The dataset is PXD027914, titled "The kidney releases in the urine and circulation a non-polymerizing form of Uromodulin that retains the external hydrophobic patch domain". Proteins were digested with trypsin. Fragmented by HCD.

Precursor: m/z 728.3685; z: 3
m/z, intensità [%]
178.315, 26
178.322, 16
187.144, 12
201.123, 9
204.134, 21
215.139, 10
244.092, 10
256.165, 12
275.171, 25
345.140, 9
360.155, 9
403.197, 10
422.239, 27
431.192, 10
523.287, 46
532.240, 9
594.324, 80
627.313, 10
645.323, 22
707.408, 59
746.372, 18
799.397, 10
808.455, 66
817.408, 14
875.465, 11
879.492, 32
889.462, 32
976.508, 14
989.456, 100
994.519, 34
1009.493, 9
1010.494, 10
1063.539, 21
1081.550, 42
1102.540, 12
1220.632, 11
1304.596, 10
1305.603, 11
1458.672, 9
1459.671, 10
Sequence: APDFTLTAGDLSDATLATFAGK, probability 0.99
Modified residues: none; Chemical formula: C97H151N23O34; Calculated monoisotopic mass: 2182.0794 Da; Explained intensity: 86%; Cleavages seen: 16 of 21; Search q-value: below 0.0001; Measured neutral mass: 2182.084 Da; Order not fixed by the main ion series: A1-F4, G9-D10, G21-K22
Peak labels:
internal TL-CO	187.144
internal LS	201.123
y2	204.134
internal TL	215.139
internal AGD	244.092
y3	275.171
internal TAGD	345.140
internal PDF	360.155
a4	403.197
y4	422.239
b4	431.192
y5	523.287
b5	532.240
y6	594.324
b6-H2O	627.313
b6	645.323
y7	707.408
b7	746.372
b8-H2O	799.397
y8	808.455
b8	817.408
y9	879.492
y10-H2O	976.508
b10	989.456
y10	994.519
y11-H2O	1063.539
y11	1081.550
b11	1102.540
b13	1304.596
b13 isotope	1305.603
b15-H2O	1458.672
b15-H2O isotope	1459.671